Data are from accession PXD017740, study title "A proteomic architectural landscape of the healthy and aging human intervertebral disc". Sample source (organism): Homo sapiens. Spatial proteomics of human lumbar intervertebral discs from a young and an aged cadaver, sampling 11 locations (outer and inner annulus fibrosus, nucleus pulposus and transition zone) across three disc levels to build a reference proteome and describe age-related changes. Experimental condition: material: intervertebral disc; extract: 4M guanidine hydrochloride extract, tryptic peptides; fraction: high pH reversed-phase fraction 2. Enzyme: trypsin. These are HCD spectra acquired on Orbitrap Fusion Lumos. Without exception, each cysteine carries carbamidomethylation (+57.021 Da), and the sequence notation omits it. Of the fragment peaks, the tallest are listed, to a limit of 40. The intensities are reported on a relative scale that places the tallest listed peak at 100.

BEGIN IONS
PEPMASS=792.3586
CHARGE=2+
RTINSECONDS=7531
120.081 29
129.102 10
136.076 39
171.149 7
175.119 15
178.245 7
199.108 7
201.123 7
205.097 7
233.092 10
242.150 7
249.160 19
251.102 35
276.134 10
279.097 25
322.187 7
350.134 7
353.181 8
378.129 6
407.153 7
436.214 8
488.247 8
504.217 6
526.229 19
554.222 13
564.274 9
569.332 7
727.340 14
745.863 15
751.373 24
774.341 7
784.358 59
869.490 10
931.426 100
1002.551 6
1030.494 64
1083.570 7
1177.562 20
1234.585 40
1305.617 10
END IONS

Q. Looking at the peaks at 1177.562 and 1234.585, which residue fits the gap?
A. The gap comes to 57.023. The residue that fits is glycine (G), residue mass 57.021.

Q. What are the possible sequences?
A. DYAGFVFGYQSSSR, 99%

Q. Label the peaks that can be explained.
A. 120.08 is imm(F); 136.08 is imm(Y); 175.12 is y1; 205.10 is internal-GF; 251.10 is a2; 276.13 is internal-AGF; 279.10 is b2; 350.13 is b3; 407.15 is b4; 436.21 is y4; 526.23 is a5; 554.22 is b5; 564.27 is y5; 727.34 is y6; 784.36 is y7; 931.43 is y8; 1030.49 is y9; 1177.56 is y10; 1234.59 is y11; 1305.62 is y12